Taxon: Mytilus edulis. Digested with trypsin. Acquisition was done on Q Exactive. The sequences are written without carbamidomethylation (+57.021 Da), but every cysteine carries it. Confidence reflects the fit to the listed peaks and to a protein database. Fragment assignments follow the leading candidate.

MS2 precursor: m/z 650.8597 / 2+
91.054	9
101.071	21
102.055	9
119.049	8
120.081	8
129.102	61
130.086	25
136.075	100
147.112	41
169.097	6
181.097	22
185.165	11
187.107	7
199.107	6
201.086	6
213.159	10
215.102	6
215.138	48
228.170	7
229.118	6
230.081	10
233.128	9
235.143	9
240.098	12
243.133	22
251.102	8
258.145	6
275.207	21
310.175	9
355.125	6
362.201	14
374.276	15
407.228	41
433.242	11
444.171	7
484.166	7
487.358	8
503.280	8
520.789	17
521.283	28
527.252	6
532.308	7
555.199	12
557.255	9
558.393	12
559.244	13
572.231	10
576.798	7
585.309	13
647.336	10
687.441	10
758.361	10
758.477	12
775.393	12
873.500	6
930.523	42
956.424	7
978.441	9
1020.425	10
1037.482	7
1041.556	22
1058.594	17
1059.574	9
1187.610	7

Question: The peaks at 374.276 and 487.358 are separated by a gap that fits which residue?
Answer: The gap comes to 113.082. The residue that fits is leucine or isoleucine (L/I), residue mass 113.084.

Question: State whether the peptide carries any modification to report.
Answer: No reportable modification.

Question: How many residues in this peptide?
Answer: 12 residues in total.

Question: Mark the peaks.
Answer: 147.11 -> y1 +K, 275.21 -> y2 +K, 374.28 -> y3 +V, 487.36 -> y4 +I, 558.39 -> y5 +A, 687.44 -> y6 +E, 758.48 -> y7 +A, 873.50 -> y8 +D, 930.52 -> y9 +G, 1058.59 -> y10 +Q, 1187.61 -> y11 +E, 243.13 -> b2 +IE, 129.10 -> y1-18, 130.09 -> y1-17, 1041.56 -> y10-17, 520.79 -> y10-18^2+, 521.28 -> y10-17^2+, 585.31 -> y11-18^2+, 215.14 -> a2, 101.07 -> Q immonium, 102.06 -> E immonium

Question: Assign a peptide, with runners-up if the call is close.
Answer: IEQGDAEAIVKK
Confidence: 99%
Likely also present: VDYM[Oxidation]QDVASQK/2 at m/z 650.30, with 215.10 -> b2, 362.20 -> y3, 433.24 -> y4, 532.31 -> y5, 647.34 -> y6, 775.39 -> y7